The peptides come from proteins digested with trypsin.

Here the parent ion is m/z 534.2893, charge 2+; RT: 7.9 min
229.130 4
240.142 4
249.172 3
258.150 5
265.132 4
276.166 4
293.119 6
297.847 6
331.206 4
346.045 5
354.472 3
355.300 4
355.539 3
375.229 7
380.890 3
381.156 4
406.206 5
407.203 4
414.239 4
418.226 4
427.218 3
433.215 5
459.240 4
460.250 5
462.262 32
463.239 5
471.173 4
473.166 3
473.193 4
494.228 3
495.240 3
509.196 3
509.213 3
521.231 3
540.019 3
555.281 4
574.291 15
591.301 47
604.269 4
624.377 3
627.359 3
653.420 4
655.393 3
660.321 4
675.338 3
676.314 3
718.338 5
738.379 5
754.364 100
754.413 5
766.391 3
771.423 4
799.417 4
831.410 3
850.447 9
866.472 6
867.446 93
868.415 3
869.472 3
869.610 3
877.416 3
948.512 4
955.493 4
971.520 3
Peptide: SILYESVEK (99%)
Explained intensity: 55%
Bond coverage: 5 of 8
From protein: DNA/RNA-binding protein Alba 4, putative (ALBA4, A0A122IT79)
Residues: 199-207
Protein's organism: Plasmodium berghei
Marked peaks: 754.36 (y6), 867.45 (y7), 591.30 (y5), 462.26 (y4), 375.23 (y3), 258.15 (y2-H2O), 675.34 (b6-H2O)